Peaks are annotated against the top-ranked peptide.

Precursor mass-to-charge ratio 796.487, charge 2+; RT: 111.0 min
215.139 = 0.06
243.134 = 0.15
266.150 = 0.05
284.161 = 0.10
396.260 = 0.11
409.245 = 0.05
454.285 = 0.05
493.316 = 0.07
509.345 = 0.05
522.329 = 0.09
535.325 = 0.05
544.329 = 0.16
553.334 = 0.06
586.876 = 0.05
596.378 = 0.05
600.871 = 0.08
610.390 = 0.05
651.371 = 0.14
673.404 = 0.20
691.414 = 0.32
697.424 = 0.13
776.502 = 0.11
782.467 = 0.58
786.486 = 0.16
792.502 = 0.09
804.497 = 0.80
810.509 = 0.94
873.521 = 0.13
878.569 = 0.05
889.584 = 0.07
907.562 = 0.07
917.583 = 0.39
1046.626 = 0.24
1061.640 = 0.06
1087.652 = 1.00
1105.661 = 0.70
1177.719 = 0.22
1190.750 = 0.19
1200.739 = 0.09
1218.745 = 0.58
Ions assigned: 782.467 [y7]; 1177.719 [y11]; 215.139 [b2 +LT]; 697.424 [b7]; 810.509 [b8 +L]; 907.562 [b9 +P]; 454.285 [b9^2]; 1105.661 [b11 +PT]; 553.334 [b11^2]; 1218.745 [b12 +L]; 243.134 [y2-H2O]; 284.161 [b3-H2O]; 792.502 [b8-H2O]; 1087.652 [b11-H2O]; 544.329 [b11-H2O^2]; 1200.739 [b12-H2O]; 600.871 [b12-H2O^2]; 1190.750 [a12]; 396.260 [int IPKG]; 409.245 [int LPPT]; 493.316 [int PKGLP]; 522.329 [int PPTLL]; 651.371 [int PPTLLE]
Top candidate: LTSIPKGLPPTLLEL [very strong]
Mods: none; Molecular formula: C75H130N16O21; Calculated mass: 1590.9596 Da; Bond coverage: 7 of 14; Stretches of unproven order: L1-T2, S3-I4, P5-G7, P10-T11, L13-L15

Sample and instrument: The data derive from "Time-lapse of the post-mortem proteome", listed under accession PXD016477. Sample species: Mus musculus. Conditions of this sample: strain: CBB6F1; material: mandible (dentary); genotype: wild type; treatment: post-mortem at 21 °C; time: 24 h post-mortem. Protease for the digest: trypsin. The instrument was Q Exactive.